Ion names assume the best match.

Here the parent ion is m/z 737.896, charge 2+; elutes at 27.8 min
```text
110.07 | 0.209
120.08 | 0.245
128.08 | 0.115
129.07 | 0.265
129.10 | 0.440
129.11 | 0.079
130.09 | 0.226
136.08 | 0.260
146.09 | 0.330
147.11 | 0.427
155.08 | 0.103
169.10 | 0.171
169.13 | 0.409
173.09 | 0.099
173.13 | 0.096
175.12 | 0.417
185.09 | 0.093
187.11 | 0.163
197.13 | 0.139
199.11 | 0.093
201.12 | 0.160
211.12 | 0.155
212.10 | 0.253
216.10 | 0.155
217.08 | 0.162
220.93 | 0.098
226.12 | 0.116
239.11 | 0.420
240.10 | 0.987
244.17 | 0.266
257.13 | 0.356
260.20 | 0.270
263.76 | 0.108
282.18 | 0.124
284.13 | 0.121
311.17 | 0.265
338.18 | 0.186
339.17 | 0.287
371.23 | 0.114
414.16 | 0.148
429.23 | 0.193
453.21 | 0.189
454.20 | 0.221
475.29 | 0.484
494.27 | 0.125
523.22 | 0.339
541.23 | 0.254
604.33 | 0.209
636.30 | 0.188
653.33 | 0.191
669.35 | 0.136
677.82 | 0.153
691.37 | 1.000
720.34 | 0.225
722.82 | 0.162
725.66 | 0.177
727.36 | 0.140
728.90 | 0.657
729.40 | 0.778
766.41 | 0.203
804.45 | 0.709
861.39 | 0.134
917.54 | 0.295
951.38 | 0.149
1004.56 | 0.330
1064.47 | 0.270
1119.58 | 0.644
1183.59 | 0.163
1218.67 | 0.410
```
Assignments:
147.11: y1 +K
260.20: y2 +L
475.29: y4 +SQ
604.33: y5 +E
691.37: y6 +S
804.45: y7 +L
917.54: y8 +L
1004.56: y9 +S
1119.58: y10 +D
1218.67: y11 +V
257.13: b2 +QQ
129.10: y1-H2O
130.09: y1-NH3
371.23: y3-NH3
494.27: y9-NH3++
239.11: b2-H2O
240.10: b2-NH3
338.18: b3-H2O
339.17: b3-NH3
453.21: b4-H2O
454.20: b4-NH3
541.23: b5-NH3
653.33: b6-H2O
766.41: b7-H2O
728.90: precursor-H2O++
173.13: internal SL-CO
201.12: internal SL
216.10: internal SQ
217.08: internal SE
429.23: internal DSLL
729.40: precursor-H2O++ iso1
Likeliest peptide: QQVDSLLSESQLK (0.90)
Modified residues: none
Elemental formula: C62H107N17O24
Bond coverage: 10 of 12
Protein match: Nephrocystin-1 (NPHP1, O15259)
Measured neutral mass: 1473.777 Da

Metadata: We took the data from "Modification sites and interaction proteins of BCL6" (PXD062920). Taxon: Homo sapiens. Recorded for this sample: material: BCL6 immunocomplex gel band; extract: BCL6 immunoprecipitation, in-gel trypsin digest; treatment: bait: BCL6. Proteolysis: trypsin. Instrument: Orbitrap Fusion Lumos; fragmentation: HCD.